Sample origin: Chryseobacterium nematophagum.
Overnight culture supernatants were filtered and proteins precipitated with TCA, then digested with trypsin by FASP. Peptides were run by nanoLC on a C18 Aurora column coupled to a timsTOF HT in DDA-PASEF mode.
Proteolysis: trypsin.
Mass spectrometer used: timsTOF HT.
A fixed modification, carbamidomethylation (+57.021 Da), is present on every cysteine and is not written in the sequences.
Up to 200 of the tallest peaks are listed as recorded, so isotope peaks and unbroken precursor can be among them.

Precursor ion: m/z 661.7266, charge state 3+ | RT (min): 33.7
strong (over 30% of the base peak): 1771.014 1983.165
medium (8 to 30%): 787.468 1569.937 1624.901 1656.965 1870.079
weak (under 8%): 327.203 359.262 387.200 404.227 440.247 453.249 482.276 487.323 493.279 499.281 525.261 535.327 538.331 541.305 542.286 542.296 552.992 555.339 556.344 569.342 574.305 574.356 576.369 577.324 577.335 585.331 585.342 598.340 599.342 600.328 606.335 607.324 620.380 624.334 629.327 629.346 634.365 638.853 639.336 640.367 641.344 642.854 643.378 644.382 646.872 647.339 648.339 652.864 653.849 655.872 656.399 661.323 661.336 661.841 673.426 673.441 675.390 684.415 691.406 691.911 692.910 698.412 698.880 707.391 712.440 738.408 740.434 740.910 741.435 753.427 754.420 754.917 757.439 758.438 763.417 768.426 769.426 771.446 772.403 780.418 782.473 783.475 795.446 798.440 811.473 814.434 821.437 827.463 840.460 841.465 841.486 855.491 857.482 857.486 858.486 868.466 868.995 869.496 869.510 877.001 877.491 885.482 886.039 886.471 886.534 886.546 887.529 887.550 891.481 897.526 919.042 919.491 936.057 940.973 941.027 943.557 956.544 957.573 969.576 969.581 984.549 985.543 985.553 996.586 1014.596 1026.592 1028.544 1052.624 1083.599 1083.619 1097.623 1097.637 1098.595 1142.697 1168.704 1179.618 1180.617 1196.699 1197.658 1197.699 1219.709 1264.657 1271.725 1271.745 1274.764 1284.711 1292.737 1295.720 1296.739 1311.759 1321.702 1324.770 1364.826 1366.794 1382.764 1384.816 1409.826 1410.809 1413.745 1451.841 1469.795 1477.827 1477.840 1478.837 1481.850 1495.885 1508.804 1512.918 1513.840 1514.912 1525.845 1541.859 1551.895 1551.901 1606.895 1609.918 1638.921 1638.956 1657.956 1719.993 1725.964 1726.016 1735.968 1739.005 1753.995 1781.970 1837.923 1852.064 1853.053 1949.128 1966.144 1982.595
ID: LVNSGKLEKGAVNVSQLVK [0.99]
Mods: none
Formula: C87H155N25O27
Share of listed intensity explained: 63%
Bonds covered: 17 of 18
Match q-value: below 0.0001
Observed mass: 1982.158 Da
Explained peaks: 327.203 -> b3, 359.262 -> y3, 387.200 -> int. NSGK, 453.249 -> b5-H2O, 487.323 -> y4, 552.992 -> y16³⁺, 574.356 -> y5, 646.872 -> b13-H2O²⁺, 655.872 -> b13²⁺, 656.399 -> y6-NH3, 673.426 -> y6, 712.440 -> b7, 787.468 -> y7, 841.486 -> b8, 877.001 -> y17-H2O²⁺, 877.491 -> y17-NH3²⁺, 886.546 -> y8, 887.550 -> y8 M+1, 919.042 -> b18²⁺, 957.573 -> y9, 969.576 -> b9, 996.586 -> y10-H2O, 1014.596 -> y10, 1026.592 -> b10, 1097.637 -> b11, 1142.697 -> y11, 1168.704 -> a12, 1196.699 -> b12, 1197.699 -> b12 M+1, 1271.725 -> y12, 1292.737 -> b13-H2O, 1366.794 -> y13-H2O, 1384.816 -> y13, 1409.826 -> b14, 1478.837 -> b15-H2O, 1495.885 -> y14-NH3, 1512.918 -> y14, 1569.937 -> y15, 1606.895 -> b16-H2O, 1624.901 -> b16, 1638.956 -> y16-H2O, 1656.965 -> y16, 1657.956 -> y16 M+1, 1719.993 -> b17-H2O, 1753.995 -> y17-NH3, 1771.014 -> y17, 1852.064 -> y18-H2O, 1853.053 -> y18-NH3, 1870.079 -> y18, 1983.165 -> precursor